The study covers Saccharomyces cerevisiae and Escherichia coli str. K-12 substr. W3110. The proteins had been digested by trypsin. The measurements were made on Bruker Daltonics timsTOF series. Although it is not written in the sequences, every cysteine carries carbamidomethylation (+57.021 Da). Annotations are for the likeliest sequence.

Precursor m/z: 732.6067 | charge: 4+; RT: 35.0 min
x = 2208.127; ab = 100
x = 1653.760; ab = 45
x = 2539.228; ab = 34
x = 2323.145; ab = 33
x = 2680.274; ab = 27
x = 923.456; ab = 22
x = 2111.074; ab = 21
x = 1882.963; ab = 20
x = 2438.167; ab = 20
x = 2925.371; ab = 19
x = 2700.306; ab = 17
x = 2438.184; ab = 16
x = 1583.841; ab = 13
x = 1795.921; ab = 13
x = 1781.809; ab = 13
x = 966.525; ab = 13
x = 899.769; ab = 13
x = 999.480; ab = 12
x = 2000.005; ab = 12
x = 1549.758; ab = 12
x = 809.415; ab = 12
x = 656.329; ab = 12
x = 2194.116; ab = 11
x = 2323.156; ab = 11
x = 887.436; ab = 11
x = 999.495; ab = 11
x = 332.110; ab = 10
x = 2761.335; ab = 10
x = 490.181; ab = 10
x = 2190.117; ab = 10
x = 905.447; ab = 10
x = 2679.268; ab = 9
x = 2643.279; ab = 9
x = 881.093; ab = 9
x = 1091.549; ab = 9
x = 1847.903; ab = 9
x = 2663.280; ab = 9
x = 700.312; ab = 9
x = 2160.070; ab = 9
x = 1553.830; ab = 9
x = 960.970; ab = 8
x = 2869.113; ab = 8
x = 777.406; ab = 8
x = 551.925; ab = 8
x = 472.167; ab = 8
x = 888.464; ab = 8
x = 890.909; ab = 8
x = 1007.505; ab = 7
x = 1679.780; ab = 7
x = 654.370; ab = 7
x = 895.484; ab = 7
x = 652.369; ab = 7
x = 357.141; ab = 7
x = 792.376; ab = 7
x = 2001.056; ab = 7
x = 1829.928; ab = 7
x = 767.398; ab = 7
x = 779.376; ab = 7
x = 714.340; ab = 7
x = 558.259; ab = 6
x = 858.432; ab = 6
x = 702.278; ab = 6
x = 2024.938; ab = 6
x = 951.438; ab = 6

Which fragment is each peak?
2208.127 (y20); 2539.228 (y23); 2680.274 (y25-NH3); 2111.074 (y19); 1882.963 (y17); 2438.184 (y22); 1795.921 (y16); 966.525 (y9); 899.769 (y25+++); 2323.156 (y21); 999.495 (y18++); 332.110 (internal-TDD); 2190.117 (y20-H2O); 2679.268 (y25-H2O); 777.406 (y14++); 895.484 (y8); 652.369 (y6); 767.398 (y7); 702.278 (b7-H2O)

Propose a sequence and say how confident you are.
MVGTTDDPIDSLEHHAEIAKDGSFTIK (very strong, 99%)

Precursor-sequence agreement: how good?
The theoretical value, m/z 732.6077, yields a relative error of -1.4 ppm.

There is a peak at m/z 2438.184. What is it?
Ion: y22. m/z: 2438.184. Corresponds to the last 22 residues (DDPIDSLEHHAEIAKDGSFTIK), charge 1+.

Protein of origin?
Uronate isomerase (uxaC, Q8XAI7, Escherichia coli), residues 153 to 179.